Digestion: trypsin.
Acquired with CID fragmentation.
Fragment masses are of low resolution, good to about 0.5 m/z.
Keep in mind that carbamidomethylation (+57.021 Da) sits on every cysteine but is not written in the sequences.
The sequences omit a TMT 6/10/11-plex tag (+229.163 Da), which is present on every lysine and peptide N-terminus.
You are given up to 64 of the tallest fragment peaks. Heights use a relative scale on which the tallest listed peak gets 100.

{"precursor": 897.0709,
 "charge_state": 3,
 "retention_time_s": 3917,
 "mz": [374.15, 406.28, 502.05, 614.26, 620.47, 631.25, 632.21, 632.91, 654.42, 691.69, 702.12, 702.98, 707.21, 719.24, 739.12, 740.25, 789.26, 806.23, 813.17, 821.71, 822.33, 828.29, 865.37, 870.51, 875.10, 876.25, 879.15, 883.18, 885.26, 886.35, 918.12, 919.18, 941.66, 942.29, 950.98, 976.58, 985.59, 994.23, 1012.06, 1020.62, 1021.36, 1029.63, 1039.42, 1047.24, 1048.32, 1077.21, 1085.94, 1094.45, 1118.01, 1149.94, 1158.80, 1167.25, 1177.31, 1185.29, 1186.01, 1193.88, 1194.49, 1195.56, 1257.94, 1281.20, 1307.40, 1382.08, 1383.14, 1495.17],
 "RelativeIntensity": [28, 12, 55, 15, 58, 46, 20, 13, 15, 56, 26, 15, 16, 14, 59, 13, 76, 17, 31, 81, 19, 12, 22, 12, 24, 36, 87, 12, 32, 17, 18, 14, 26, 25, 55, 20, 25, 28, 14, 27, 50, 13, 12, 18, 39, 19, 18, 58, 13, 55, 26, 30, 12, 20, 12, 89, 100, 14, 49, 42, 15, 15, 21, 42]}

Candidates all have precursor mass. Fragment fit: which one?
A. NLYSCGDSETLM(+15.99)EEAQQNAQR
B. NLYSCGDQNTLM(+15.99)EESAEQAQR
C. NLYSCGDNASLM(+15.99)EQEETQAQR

B, that is, NLYSCGDQNTLM(+15.99)EESAEQAQR.

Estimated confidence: 99%
Fragment annotation: y3 374.15, y4 502.05, y5-NH3 614.26, b3 620.47, y5 631.25, y5 13C 632.21, y11^2 654.42, b10^2 691.69, y6 702.12, y6 13C 702.98, b4 707.21, y7 789.26, b12^2 821.71, y15^2 883.18, y8 918.12, y8 13C 919.18, b14^2 950.98, b15-H2O^2 985.59, b15^2 994.23, b7-H2O or b16-H2O^2 1021.36, b7 1039.42, y9 1047.24, b17^2 1094.45, b18^2 1158.80, b8 1167.25, b19^2 1193.88, y10 1194.49, y10 13C 1195.56, b20^2 1257.94, y11 1307.40